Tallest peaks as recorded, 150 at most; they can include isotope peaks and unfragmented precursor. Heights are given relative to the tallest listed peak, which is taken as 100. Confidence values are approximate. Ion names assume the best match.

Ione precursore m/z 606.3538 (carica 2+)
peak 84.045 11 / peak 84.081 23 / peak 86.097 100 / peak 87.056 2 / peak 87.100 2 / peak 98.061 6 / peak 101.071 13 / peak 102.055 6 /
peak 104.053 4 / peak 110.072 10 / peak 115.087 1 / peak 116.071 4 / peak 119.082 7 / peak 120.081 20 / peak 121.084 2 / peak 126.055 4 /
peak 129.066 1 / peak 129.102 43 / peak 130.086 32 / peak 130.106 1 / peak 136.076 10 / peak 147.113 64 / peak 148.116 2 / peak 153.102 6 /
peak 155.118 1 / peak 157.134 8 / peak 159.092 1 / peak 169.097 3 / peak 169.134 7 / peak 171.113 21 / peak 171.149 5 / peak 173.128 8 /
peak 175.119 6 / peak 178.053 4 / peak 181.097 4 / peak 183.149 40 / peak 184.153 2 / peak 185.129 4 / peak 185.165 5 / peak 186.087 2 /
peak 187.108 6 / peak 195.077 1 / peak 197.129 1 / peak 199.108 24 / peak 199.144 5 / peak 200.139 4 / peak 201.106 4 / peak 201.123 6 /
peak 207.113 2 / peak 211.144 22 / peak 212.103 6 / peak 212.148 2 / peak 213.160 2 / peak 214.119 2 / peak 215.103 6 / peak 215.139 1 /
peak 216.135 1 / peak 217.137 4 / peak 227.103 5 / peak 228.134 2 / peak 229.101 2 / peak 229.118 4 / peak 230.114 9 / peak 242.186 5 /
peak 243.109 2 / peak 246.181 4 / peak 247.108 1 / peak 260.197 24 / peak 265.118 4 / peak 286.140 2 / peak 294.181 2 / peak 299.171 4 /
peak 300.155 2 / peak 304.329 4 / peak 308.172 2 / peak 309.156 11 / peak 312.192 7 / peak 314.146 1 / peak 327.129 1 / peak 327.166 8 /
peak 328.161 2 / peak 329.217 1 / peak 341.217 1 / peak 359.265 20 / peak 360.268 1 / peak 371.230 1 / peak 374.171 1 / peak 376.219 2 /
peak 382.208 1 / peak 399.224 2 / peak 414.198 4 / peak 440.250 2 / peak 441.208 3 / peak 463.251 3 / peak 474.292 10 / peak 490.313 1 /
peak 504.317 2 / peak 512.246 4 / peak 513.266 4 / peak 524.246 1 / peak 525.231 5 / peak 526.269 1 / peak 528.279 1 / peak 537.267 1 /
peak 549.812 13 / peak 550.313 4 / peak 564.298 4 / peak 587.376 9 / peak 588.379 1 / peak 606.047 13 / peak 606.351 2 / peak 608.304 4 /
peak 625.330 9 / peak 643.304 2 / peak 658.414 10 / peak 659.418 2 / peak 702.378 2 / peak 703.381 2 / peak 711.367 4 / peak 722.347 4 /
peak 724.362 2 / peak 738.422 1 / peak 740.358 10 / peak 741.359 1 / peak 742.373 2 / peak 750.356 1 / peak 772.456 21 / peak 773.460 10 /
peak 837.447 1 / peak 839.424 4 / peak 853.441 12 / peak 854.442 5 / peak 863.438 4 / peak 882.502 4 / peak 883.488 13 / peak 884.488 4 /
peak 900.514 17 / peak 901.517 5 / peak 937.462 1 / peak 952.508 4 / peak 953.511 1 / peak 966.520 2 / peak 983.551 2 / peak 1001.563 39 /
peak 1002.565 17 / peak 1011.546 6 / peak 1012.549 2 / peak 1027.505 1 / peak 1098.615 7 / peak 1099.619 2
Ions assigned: 147.113 -> y(1), 260.197 -> y(2), 359.265 -> y(3), 474.292 -> y(4), 587.376 -> y(5), 658.414 -> y(6), 772.456 -> y(7), 900.514 -> y(8), 1001.563 -> y(9), 1098.615 -> y(10), 549.812 -> y(10)^2+, 211.144 -> b(2), 312.192 -> b(3), 440.250 -> b(4), 625.330 -> b(6), 738.422 -> b(7), 853.441 -> b(8), 952.508 -> b(9), 129.102 -> y(1)-H2O, 130.086 -> y(1)-NH3, 242.186 -> y(2)-H2O, 882.502 -> y(8)-H2O, 883.488 -> y(8)-NH3, 983.551 -> y(9)-H2O, 294.181 -> b(3)-H2O, 537.267 -> b(5)-NH3, 608.304 -> b(6)-NH3, 183.149 -> a(2), 606.351 -> p^2+, 157.134 -> AL-CO internal, 171.113 -> PT-CO internal, 181.097 -> PT-H2O internal, 185.129 -> AL internal, 185.165 -> VL-CO internal, 186.087 -> NA internal, 187.108 -> DV-CO internal, 199.108 -> PT internal, 201.123 -> LD-CO internal, 212.103 -> TQ-H2O internal, 213.160 -> VL internal, 215.103 -> DV internal, 229.118 -> LD internal, 230.114 -> TQ internal, 243.109 -> QN internal, 299.171 -> NAL internal, 300.155 -> ALD internal, 309.156 -> PTQ-H2O internal, 314.146 -> QNA internal, 327.166 -> PTQ internal, 399.224 -> ALDV internal, 414.198 -> NALD internal, 441.208 -> PTQN internal, 512.246 -> PTQNA internal, 84.045 -> immonium Q-NH3, 84.081 -> immonium K-NH3, 86.097 -> immonium L/I, 87.056 -> immonium N, 101.071 -> immonium Q, 87.100 -> immonium L/I iso1, 130.106 -> y(1)-H2O iso1, 148.116 -> y(1) iso1, 184.153 -> a(2) iso1, 212.148 -> b(2) iso1, 360.268 -> y(3) iso1, 550.313 -> y(10)^2+ iso1, 588.379 -> y(5) iso1, 659.418 -> y(6) iso1, 773.460 -> y(7) iso1, 854.442 -> b(8) iso1, 884.488 -> y(8)-NH3 iso1, 901.517 -> y(8) iso1, 953.511 -> b(9) iso1, 1002.565 -> y(9) iso1, 1099.619 -> y(10) iso1
Possible peptides:
  LPTQNALDVLK (confidence 99%)
PTMs: none | Molecular formula: C54H94N14O17 | Monoisotopic mass: 1210.6921 Da | Mass error: +0.7 ppm | Share of listed intensity explained: 75% | Bond coverage: 10 of 10 | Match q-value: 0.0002 | Order taken from the database: none

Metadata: The protease used was trypsin. Run on Q Exactive.